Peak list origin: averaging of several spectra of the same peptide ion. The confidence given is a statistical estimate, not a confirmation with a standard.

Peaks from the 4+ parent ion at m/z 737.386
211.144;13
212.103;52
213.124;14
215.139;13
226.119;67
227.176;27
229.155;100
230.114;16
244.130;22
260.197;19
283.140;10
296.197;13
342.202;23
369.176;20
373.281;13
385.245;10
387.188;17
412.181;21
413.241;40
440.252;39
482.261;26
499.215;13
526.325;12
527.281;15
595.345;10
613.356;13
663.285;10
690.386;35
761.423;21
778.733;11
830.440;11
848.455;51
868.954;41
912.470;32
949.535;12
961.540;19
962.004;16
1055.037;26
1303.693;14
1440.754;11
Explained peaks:
m/z 260.197: y2
m/z 373.281: y3
m/z 690.386: y6
m/z 761.423: y7
m/z 848.455: y8
m/z 961.540: y9
m/z 1303.693: y12
m/z 1440.754: y13
m/z 868.954: y16^2+
m/z 912.470: y17^2+
m/z 962.004: y18^2+
m/z 1055.037: y20^2+
m/z 778.733: y22^3+
m/z 227.176: b2
m/z 342.202: b3
m/z 413.241: b4
m/z 526.325: b5
m/z 613.356: b6
m/z 830.440: y8-H2O
m/z 385.245: a4
m/z 226.119: internal-PQ
m/z 283.140: internal-PQG
m/z 387.188: internal-DALS
m/z 412.181: internal-PQGE
m/z 663.285: internal-PQAHND
Candidate: IIDALSPQGEVSPQAHNDLLSAGMELLK [confident]
Monoisotopic mass: 2945.5168 Da; Bonds covered: 17 of 27; Residues the ladder does not order: P7-Q8, G9-E10, P13-A15, N17-L19, G23-E25, L27-K28

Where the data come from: Derived from Escherichia coli. The peptide ions were fragmented by HCD.